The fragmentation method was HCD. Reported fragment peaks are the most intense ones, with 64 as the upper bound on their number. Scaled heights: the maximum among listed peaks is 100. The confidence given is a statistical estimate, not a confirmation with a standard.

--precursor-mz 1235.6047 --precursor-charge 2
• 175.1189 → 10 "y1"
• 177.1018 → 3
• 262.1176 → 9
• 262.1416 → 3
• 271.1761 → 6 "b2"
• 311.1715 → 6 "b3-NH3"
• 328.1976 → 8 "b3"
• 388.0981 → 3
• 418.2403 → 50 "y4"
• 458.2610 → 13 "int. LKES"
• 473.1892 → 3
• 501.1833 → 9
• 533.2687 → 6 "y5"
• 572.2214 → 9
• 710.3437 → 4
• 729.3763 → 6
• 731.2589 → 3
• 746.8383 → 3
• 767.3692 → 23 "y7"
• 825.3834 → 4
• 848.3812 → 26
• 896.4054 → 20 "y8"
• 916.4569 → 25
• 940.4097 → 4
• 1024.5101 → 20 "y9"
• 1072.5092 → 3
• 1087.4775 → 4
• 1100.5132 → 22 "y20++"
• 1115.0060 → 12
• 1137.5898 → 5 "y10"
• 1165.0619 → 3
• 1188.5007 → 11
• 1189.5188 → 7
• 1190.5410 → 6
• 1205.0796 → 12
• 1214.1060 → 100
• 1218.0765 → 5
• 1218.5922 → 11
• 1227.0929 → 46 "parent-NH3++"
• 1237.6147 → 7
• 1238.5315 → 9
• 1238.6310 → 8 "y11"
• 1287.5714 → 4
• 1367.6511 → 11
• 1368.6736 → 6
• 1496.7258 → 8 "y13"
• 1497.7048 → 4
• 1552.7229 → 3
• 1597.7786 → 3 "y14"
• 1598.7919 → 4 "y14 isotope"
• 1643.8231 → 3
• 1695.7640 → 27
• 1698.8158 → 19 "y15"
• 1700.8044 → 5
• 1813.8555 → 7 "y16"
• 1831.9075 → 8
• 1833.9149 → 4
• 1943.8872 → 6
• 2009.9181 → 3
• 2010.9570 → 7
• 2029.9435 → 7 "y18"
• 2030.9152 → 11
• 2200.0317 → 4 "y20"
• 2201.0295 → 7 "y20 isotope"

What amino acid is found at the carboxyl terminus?
R (arginine).

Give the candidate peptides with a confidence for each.
- [Carbamyl]-VKGLSEDTTEETLKESFDGSVR, probability 99%